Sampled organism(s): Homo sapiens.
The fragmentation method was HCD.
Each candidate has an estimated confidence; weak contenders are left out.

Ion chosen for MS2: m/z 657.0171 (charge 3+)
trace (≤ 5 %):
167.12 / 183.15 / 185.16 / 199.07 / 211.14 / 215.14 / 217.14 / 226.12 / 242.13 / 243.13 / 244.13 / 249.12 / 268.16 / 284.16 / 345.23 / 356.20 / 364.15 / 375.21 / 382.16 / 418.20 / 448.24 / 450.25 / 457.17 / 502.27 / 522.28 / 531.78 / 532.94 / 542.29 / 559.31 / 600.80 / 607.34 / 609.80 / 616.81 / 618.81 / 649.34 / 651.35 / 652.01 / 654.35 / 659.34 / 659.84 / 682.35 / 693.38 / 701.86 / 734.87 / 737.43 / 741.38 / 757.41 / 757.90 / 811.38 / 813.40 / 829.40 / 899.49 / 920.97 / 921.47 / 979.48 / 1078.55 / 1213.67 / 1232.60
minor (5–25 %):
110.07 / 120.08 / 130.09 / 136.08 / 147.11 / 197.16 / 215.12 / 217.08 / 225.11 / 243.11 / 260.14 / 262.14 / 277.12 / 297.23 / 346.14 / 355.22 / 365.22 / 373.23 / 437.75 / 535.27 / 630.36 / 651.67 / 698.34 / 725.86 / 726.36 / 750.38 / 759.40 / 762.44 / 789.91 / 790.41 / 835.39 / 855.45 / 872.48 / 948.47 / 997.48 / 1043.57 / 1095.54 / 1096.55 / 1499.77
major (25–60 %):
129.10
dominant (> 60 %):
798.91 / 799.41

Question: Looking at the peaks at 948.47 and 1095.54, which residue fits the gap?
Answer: Subtraction gives 147.07, which matches the residue mass of phenylalanine (F) (147.07).

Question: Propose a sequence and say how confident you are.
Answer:
#1 KMIPPGIHFLHYSSVDK (0.99)

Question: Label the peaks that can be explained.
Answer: 147.11 [y1]; 262.14 [y2]; 448.24 [y4]; 535.27 [y5]; 698.34 [y6]; 835.39 [y7]; 418.20 [y7++]; 948.47 [y8]; 1095.54 [y9]; 1232.60 [y10]; 616.81 [y10++]; 701.86 [y12++]; 1499.77 [y13]; 750.38 [y13++]; 798.91 [y14++]; 532.94 [y14+++]; 855.45 [y15++]; 920.97 [y16++]; 260.14 [b2]; 373.23 [b3]; 737.43 [b7]; 437.75 [b8++]; 129.10 [y1-H2O]; 130.09 [y1-NH3]; 244.13 [y2-H2O]; 741.38 [y13-H2O++]; 789.91 [y14-H2O++]; 242.13 [b2-H2O]; 243.11 [b2-NH3]; 355.22 [b3-H2O]; 356.20 [b3-NH3]; 502.27 [b9-H2O++]; 559.31 [b10-NH3++]; 345.23 [a3]; 183.15 [int. IP-CO]; 211.14 [int. IP]; 268.16 [int. PGI]; 365.22 [int. IPPG]; 649.34 [int. PPGIHF]; 110.07 [immonium H]; 120.08 [immonium F]; 136.08 [immonium Y]; 790.41 [y14-H2O++ 13C]; 799.41 [y14++ 13C]; 921.47 [y16++ 13C]